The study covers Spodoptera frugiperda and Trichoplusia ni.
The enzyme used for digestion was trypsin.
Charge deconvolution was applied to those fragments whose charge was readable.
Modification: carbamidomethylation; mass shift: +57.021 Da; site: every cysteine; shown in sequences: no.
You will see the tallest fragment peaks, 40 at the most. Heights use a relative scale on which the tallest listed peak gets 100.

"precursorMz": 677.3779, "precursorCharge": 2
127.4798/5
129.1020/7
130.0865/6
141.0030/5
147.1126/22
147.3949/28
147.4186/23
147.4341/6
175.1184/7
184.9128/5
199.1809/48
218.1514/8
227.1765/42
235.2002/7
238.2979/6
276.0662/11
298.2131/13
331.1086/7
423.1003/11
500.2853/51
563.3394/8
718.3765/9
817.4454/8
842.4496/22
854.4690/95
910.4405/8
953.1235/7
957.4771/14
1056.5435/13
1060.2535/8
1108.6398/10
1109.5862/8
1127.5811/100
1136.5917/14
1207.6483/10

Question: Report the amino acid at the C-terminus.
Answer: K (lysine).

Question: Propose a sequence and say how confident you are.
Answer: LLAVDARDPNAAK
Confidence: 0.99

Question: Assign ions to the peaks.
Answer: 129.10 y1-H2O | 130.09 y1-NH3 | 147.11 y1 | 199.18 a2 | 218.15 y2 | 227.18 b2 | 298.21 b3 | 500.29 y5 | 842.45 y8 | 854.47 b8 | 957.48 y9 | 1056.54 y10 | 1109.59 y11-H2O | 1127.58 y11 | 1136.59 b11 | 1207.65 b12

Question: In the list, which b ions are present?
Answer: b2, b3, b8, b11 and b12.

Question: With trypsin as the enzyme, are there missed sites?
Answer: Yes, 1; the enzyme did not cut after R7.